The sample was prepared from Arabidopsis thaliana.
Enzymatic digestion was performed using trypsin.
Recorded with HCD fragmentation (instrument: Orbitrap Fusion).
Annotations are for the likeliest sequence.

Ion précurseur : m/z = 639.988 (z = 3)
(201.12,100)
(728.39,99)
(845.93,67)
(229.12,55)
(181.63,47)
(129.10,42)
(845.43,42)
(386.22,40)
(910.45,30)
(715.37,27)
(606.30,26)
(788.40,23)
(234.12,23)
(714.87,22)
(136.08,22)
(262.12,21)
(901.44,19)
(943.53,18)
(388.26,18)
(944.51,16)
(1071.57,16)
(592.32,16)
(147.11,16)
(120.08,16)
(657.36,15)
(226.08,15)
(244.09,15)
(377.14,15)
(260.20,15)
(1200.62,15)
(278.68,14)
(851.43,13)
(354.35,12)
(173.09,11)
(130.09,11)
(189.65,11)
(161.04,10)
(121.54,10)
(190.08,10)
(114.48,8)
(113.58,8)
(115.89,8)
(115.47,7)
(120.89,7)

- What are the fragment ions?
  147.11 is y1 +K | 260.20 is y2 +L | 388.26 is y3 +Q | 728.39 is y6 +PQD | 943.53 is y8 +SK | 1071.57 is y9 +Q | 1200.62 is y10 +E | 657.36 is y11++ +L | 714.87 is y12++ +D | 788.40 is y13++ +F | 845.43 is y14++ +N | 229.12 is b2 +VE | 129.10 is y1-H2O | 130.09 is y1-NH3 | 901.44 is y15-NH3++ | 201.12 is a2 | 226.08 is internal EN-H2O | 234.12 is internal NF-CO | 244.09 is internal EN | 262.12 is internal NF | 377.14 is internal NFD | 120.08 is imm(F) | 715.37 is y12++ iso1 | 845.93 is y14++ iso1

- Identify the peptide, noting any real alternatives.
    VENFDLEQSKPQDQLK (confidence 0.99)

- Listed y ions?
  y1, y2, y3, y6, y8, y9, y10, y11, y12, y13 and y14.

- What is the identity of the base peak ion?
  For m/z 201.12, the assignment is a2: the first 2 residues (VE), charge 1+, minus CO.